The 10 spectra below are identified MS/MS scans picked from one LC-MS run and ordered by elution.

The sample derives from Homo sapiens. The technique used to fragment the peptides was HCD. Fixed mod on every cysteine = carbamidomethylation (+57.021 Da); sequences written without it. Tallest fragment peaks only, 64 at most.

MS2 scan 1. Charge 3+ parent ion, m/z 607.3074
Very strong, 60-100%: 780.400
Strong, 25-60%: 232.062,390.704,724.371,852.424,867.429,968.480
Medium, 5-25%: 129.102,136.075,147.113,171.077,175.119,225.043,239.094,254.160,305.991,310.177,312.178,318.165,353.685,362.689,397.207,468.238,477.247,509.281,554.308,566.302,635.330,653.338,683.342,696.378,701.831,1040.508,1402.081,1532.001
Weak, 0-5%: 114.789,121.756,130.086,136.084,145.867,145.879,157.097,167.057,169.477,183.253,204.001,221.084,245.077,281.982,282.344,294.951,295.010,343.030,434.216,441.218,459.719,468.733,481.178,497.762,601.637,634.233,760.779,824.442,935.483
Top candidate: RPSPAGSAQTSPELEHR
Match probability: 0.99
Fragment ions: [(780.40, "y6+"), (390.70, "y6++"), (724.37, "b8+"), (968.48, "y8+"), (852.42, "b9+"), (867.43, "y7+"), (312.18, "y2+"), (653.34, "b7+"), (635.33, "b7-H2O+"), (468.24, "b10-H2O++"), (696.38, "a8+"), (566.30, "b6+"), (477.25, "b10++"), (683.34, "y5+"), (318.17, "b7-H2O++"), (1040.51, "b11+"), (554.31, "y4+"), (362.69, "b8++"), (254.16, "b2+"), (353.69, "b8-H2O++"), (509.28, "b5+"), (175.12, "y1+"), (935.48, "b10-H2O+"), (601.64, "precursor-NH3+++"), (468.73, "b10-NH3++"), (434.22, "y7++"), (441.22, "y3+")]

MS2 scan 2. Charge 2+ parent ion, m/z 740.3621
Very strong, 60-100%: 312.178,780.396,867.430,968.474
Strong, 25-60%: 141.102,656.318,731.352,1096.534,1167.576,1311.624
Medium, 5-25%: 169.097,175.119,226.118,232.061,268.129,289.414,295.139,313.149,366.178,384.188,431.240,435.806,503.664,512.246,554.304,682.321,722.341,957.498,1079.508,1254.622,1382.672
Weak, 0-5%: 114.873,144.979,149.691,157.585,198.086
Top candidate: PAGSAQTSPELEHR
Match probability: 0.99
Fragment ions: [(780.40, "y6+"), (968.47, "y8+"), (867.43, "y7+"), (312.18, "y2+"), (1096.53, "y9+"), (1311.62, "y12+"), (1167.58, "y10+"), (656.32, "y12++"), (731.35, "precursor-H2O++"), (141.10, "a2+"), (175.12, "y1+"), (366.18, "b5-H2O+"), (313.15, "b4+"), (554.30, "y4+"), (384.19, "b5+"), (226.12, "b3+"), (1382.67, "y13+"), (1079.51, "y9-NH3+"), (512.25, "b6+"), (295.14, "b4-H2O+"), (169.10, "b2+"), (682.32, "b8-H2O+")]

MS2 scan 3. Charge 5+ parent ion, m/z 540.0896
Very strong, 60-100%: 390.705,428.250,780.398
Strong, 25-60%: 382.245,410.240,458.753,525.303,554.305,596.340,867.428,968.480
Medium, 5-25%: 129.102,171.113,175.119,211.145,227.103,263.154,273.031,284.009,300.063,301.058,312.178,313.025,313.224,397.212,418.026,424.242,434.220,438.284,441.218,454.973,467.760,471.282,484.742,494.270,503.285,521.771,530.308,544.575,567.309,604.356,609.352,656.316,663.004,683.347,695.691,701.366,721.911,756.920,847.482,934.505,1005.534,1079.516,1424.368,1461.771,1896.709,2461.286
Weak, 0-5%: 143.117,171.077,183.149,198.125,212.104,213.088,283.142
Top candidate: KALDPAPLARPSPAGSAQTSPELEHR
Match probability: 0.99
Fragment ions: [(428.25, "b4+"), (780.40, "y6+"), (390.71, "y6++"), (867.43, "y7+"), (968.48, "y8+"), (525.30, "b5+"), (596.34, "b6+"), (554.31, "y4+"), (410.24, "b4-H2O+"), (312.18, "y2+"), (434.22, "y7++"), (683.35, "y5+"), (609.35, "b12++"), (756.92, "b16-NH3++"), (721.91, "b15++"), (175.12, "y1+"), (656.32, "y12++"), (1079.52, "y9-NH3+"), (211.15, "internal PL"), (227.10, "internal PE"), (263.15, "b5++"), (313.22, "b3+"), (484.74, "y8++"), (441.22, "y3+"), (438.28, "internal PLAR"), (213.09, "internal DP"), (183.15, "internal PL-CO")]

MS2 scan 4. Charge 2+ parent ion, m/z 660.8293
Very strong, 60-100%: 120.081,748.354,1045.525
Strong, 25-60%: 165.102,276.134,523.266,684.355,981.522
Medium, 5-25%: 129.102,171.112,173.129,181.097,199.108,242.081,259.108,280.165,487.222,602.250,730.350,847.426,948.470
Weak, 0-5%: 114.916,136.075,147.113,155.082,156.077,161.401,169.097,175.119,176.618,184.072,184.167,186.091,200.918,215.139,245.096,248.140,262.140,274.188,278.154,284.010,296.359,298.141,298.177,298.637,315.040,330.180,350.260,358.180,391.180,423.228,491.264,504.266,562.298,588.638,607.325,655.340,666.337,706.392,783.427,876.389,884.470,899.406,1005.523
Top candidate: FQPTVPM(ox)LEDK
Match probability: 0.99
Fragment ions: [(120.08, "F immonium"), (1045.53, "y9+"), (748.35, "y6+"), (276.13, "b2+"), (981.52, "y9-CH4SO+"), (684.36, "y6-CH4SO+"), (523.27, "y9++"), (259.11, "b2-NH3+"), (181.10, "internal PT-H2O"), (280.17, "internal PTV-H2O"), (199.11, "internal PT"), (847.43, "y7+"), (602.25, "internal PM(ox)LED"), (487.22, "internal PM(ox)LE"), (171.11, "internal PT-CO"), (129.10, "y1-H2O+"), (948.47, "y8+"), (730.35, "y6-H2O+"), (783.43, "y7-CH4SO+"), (245.10, "internal PM(ox)"), (884.47, "y8-CH4SO+"), (248.14, "a2+"), (504.27, "y4+"), (298.18, "internal PTV"), (491.26, "y9-CH4SO++"), (262.14, "y2+"), (147.11, "y1+"), (358.18, "internal PM(ox)L"), (391.18, "y3+")]

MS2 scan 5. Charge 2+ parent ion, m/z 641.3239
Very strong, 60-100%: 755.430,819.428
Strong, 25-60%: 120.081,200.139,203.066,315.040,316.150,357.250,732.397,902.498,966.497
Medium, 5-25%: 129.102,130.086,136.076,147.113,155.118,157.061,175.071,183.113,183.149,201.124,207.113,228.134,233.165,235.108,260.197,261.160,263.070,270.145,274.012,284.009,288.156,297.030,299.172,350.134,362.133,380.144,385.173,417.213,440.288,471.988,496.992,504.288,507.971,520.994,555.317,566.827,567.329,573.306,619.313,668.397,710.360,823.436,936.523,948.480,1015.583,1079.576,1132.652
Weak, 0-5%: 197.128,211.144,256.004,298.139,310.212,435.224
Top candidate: SDLFSLDM(ox)PLK
Match probability: 0.99
Fragment ions: [(819.43, "y7+"), (755.43, "y7-CH4SO+"), (316.15, "b3+"), (966.50, "y8+"), (357.25, "y3+"), (902.50, "y8-CH4SO+"), (203.07, "b2+"), (120.08, "F immonium"), (732.40, "y6+"), (619.31, "y5+"), (233.17, "internal LF-CO"), (440.29, "y4-CH4SO+"), (504.29, "y4+"), (668.40, "y6-CH4SO+"), (147.11, "y1+"), (555.32, "y5-CH4SO+"), (175.07, "a2+"), (288.16, "a3+"), (130.09, "y1-NH3+"), (201.12, "internal SL"), (261.16, "internal LF"), (235.11, "internal FS"), (129.10, "y1-H2O+"), (207.11, "internal FS-CO"), (1079.58, "y9+"), (183.11, "internal SL-H2O"), (183.15, "internal PL-CO"), (948.48, "y8-H2O+"), (263.07, "internal DM(ox)"), (1015.58, "y9-CH4SO+"), (260.20, "y2+"), (298.14, "b3-H2O+"), (211.14, "internal PL")]

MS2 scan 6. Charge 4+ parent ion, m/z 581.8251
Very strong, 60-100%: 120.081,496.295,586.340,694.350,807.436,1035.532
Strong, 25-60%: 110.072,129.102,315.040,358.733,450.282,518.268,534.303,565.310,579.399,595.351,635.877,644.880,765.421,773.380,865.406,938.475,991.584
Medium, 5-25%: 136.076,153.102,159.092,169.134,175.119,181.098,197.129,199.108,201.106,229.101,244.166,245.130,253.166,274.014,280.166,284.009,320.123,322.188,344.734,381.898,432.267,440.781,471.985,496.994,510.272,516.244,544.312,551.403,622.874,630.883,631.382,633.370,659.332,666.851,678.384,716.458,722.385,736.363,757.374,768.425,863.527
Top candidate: IRPVIHFQPTVPMLEDKFR at M+1
Match probability: 0.90
Fragment ions: [(496.30, "b8++"), (120.08, "F immonium"), (1035.53, "y8+"), (694.35, "y5+"), (807.44, "y6+"), (586.34, "b10-H2O++"), (644.88, "b11++"), (518.27, "y8++"), (635.88, "b11-H2O++"), (565.31, "y4+"), (450.28, "y3+"), (579.40, "b5+"), (358.73, "b6++"), (991.58, "b8+"), (110.07, "H immonium"), (595.35, "b10++"), (938.48, "y7+"), (432.27, "b7++"), (716.46, "b6+"), (666.85, "y11++"), (863.53, "b7+"), (181.10, "internal PT-H2O"), (175.12, "y1+"), (322.19, "y2+"), (551.40, "a5+"), (169.13, "internal PV-CO"), (199.11, "internal PT"), (201.11, "internal PM-CO"), (229.10, "internal PM"), (197.13, "internal PV"), (253.17, "b2-NH3+"), (245.13, "internal ML")]

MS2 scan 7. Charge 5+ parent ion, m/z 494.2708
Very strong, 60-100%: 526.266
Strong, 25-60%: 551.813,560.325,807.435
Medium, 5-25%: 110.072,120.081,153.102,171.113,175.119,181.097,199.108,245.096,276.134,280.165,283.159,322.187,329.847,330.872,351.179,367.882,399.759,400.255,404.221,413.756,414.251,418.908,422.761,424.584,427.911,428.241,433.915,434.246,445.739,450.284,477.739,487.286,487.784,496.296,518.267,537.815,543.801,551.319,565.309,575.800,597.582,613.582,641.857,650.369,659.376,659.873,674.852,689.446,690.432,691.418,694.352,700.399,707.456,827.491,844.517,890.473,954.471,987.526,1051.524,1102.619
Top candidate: QIRPVIHFQPTVPM(ox)LEDKFR
Match probability: 0.99
Fragment ions: [(526.27, "y8++"), (551.81, "b9-NH3++"), (560.33, "b9++"), (807.44, "y6+"), (694.35, "y5+"), (181.10, "internal PT-H2O"), (450.28, "y3+"), (110.07, "H immonium"), (690.43, "b6-NH3+"), (650.37, "b11-H2O++"), (414.25, "b7-NH3++"), (565.31, "y4+"), (496.30, "b8++"), (245.10, "internal PM(ox)"), (413.76, "b7-H2O++"), (351.18, "y8+++"), (422.76, "b7++"), (707.46, "b6+"), (120.08, "F immonium"), (1051.52, "y8+"), (890.47, "y7-CH4SO+"), (987.53, "y8-CH4SO+"), (487.78, "b8-NH3++"), (551.32, "b9-H2O++"), (477.74, "y7++"), (674.85, "y11++"), (322.19, "y2+"), (171.11, "internal PT-CO"), (689.45, "b6-H2O+"), (175.12, "y1+"), (827.49, "b7-NH3+"), (445.74, "y7-CH4SO++"), (575.80, "y9++"), (487.29, "b8-H2O++"), (659.87, "b11++ 13C"), (700.40, "b12-NH3++"), (844.52, "b7+"), (276.13, "internal FQ"), (659.38, "b11++"), (954.47, "y7+"), (283.16, "y4++"), (543.80, "y9-CH4SO++"), (199.11, "internal PT"), (1102.62, "b9-NH3+"), (404.22, "y6++")]

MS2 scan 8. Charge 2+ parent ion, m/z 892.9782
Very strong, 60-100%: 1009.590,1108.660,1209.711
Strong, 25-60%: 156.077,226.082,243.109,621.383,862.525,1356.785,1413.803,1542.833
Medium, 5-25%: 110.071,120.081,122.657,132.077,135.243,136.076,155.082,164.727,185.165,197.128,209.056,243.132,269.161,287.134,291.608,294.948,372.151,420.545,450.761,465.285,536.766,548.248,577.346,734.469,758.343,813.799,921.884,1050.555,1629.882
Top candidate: NQEGFTVFQIRPVIH
Match probability: 0.99
Fragment ions: [(1009.59, "y8+"), (1209.71, "y10+"), (1108.66, "y9+"), (1413.80, "y12+"), (1542.83, "y13+"), (243.11, "b2+"), (156.08, "y1+"), (621.38, "y5+"), (862.53, "y7+"), (226.08, "b2-NH3+"), (1356.79, "y11+"), (372.15, "b3+"), (465.29, "y4+"), (734.47, "y6+"), (110.07, "H immonium"), (1629.88, "b14+"), (120.08, "F immonium"), (758.34, "b7-H2O+"), (269.16, "y2+"), (197.13, "internal PV")]

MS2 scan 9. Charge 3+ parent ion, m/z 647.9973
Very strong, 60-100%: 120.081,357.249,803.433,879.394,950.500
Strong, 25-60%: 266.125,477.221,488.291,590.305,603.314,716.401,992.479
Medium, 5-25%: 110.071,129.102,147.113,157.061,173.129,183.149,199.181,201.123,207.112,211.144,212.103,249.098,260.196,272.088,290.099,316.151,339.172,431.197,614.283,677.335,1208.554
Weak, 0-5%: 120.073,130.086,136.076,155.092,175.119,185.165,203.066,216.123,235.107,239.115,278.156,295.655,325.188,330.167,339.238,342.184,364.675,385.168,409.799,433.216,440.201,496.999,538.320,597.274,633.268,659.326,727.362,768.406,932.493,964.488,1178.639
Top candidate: HQPNISSDLFSLDMPLK
Match probability: 0.99
Fragment ions: [(879.39, "b8+"), (803.43, "y7+"), (357.25, "y3+"), (950.50, "y8+"), (120.08, "F immonium"), (590.31, "b5+"), (992.48, "b9+"), (266.13, "b2+"), (488.29, "y4+"), (603.31, "y5+"), (477.22, "b4+"), (716.40, "y6+"), (339.17, "b6++"), (147.11, "y1+"), (677.34, "b6+"), (183.15, "internal PL-CO"), (316.15, "internal SDL"), (249.10, "b2-NH3+"), (129.10, "y1-H2O+"), (211.14, "internal PL"), (110.07, "H immonium"), (207.11, "internal FS-CO"), (290.10, "internal SSD"), (212.10, "internal PN"), (272.09, "internal SSD-H2O"), (201.12, "internal IS"), (431.20, "b8-H2O++"), (260.20, "y2+"), (173.13, "internal IS-CO"), (339.24, "y3-H2O+"), (130.09, "y1-NH3+"), (342.18, "internal MPL"), (440.20, "b8++"), (964.49, "a9+"), (239.12, "b4++"), (659.33, "b6-H2O+"), (235.11, "internal FS"), (295.66, "b5++"), (330.17, "b6-H2O++"), (932.49, "y8-H2O+"), (325.19, "internal PNI"), (203.07, "internal SD")]

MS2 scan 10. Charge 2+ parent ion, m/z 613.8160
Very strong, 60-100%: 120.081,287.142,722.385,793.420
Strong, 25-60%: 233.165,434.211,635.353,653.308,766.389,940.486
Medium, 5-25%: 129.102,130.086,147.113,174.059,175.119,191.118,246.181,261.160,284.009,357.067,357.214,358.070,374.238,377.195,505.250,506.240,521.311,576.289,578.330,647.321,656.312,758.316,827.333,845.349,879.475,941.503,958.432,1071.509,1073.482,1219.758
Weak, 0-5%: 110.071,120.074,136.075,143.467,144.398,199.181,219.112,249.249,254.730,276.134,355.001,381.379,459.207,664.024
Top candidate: (ac)-MLFASGGFQVK
Match probability: 0.99
Fragment ions: [(793.42, "y8+"), (722.39, "y7+"), (287.14, "b2+"), (120.08, "F immonium"), (940.49, "y9+"), (434.21, "b3+"), (635.35, "y6+"), (233.17, "internal LF-CO"), (261.16, "internal LF"), (578.33, "y5+"), (174.06, "b1+"), (246.18, "y2+"), (130.09, "y1-NH3+"), (505.25, "b4+"), (191.12, "internal FA-CO"), (147.11, "y1+"), (521.31, "y4+"), (374.24, "y3+"), (357.21, "y3-NH3+"), (129.10, "y1-H2O+"), (276.13, "internal FQ"), (219.11, "internal FA")]